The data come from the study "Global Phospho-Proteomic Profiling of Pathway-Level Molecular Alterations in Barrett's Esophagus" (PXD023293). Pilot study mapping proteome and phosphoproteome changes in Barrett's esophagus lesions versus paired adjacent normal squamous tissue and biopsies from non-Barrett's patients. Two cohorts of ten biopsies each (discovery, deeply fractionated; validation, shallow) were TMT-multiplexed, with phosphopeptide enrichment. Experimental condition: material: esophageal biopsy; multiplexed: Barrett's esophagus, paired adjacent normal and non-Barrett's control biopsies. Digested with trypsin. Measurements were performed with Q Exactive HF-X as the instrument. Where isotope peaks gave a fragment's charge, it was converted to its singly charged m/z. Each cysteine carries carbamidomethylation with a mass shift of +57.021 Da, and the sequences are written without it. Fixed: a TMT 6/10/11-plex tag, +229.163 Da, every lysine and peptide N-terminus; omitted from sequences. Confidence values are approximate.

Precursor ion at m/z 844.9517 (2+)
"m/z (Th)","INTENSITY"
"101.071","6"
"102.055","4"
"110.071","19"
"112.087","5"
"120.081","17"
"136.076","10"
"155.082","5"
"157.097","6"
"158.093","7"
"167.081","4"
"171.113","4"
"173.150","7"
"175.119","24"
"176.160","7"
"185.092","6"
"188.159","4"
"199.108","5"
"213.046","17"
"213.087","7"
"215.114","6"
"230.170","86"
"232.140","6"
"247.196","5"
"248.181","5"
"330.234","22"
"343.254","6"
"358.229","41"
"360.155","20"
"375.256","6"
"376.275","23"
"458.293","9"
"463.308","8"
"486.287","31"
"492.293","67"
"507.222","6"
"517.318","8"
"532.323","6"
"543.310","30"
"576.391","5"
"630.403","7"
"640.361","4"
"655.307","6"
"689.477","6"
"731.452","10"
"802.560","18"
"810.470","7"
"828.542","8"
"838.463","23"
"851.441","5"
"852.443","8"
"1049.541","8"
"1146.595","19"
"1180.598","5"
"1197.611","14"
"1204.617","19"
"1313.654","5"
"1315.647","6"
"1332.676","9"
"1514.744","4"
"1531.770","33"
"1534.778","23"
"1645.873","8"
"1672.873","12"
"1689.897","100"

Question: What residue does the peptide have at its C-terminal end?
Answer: R = arginine.

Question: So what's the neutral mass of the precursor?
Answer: The value is 1687.889 Da, the product of (m/z − 1.00728) and 2.

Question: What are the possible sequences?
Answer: QQGPPTPFDFLGR, probability 99%

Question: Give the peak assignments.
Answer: immonium Q at 101.071, immonium R-NH3 at 112.087, immonium F at 120.081, y1-NH3 at 158.093, y1 at 175.119, y2-NH3 at 215.114, whole tag at 230.170, y2 at 232.140, a1 at 330.234, b1 at 358.229, internal-PFD at 360.155, a2 at 458.293, b2 at 486.287, y4 at 492.293, internal-PFDF at 507.222, b3 at 543.310, b4 at 640.361, internal-PPTPFD at 655.307, a6 at 810.470, b6 at 838.463, y7 at 851.441, y9 at 1049.541, y10 at 1146.595, b9 at 1197.611, y12-H2O at 1313.654

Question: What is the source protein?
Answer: RelA-associated inhibitor (PPP1R13L, Q8WUF5), residues 168 to 180.

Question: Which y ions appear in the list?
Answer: y1, y2, y4, y7, y9 and y10.